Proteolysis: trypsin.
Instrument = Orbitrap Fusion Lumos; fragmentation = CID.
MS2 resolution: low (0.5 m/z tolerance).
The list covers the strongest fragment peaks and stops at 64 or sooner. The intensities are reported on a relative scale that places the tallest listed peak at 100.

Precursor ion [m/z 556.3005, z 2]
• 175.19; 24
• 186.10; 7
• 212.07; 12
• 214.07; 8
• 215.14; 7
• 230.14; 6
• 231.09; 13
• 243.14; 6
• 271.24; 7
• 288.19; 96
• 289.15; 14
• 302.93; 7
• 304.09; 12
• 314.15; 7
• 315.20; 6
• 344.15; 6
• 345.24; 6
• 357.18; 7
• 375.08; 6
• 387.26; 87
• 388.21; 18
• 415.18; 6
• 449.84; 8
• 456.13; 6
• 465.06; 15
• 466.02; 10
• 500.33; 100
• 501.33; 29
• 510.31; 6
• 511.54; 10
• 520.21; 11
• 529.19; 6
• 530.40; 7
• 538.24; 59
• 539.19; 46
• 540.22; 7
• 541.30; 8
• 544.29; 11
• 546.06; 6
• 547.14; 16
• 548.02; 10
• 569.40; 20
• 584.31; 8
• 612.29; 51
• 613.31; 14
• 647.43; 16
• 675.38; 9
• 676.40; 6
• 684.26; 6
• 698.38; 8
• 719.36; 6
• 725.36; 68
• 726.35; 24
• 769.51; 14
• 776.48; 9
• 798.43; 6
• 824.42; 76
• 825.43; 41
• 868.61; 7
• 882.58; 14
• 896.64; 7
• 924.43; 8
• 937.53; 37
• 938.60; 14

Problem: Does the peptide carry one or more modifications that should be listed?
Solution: Yes - trioxidation on C4.

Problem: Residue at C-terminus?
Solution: Arginine, symbol R.

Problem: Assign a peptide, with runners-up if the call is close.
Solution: GKQC(triox)FLVLR
Match probability: 90%

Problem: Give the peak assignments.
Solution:
y4: 500.33
y2: 288.19
y3: 387.26
b7: 824.42
b6: 725.36
b5: 612.29
b7 isotope: 825.43
b8: 937.53
y4 isotope: 501.33
y1: 175.19
b6 isotope: 726.35
y3 isotope: 388.21
y5: 647.43
parent-18^2+: 547.14
b4: 465.06
b8 isotope: 938.60
b5 isotope: 613.31
a5: 584.31
b3: 314.15
b2: 186.10
y2-17: 271.24
y6: 798.43

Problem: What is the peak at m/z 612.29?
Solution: The peak at m/z 612.29 belongs to b5, i.e. the first 5 residues (GKQCF), charge 1+.

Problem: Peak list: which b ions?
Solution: b2, b3, b4, b5, b6, b7 and b8.

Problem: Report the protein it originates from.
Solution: Aspartate--tRNA ligase, cytoplasmic (DARS1, P14868), residues 73 to 81.

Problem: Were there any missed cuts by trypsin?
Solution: The chain stayed uncut after K2, which makes 1.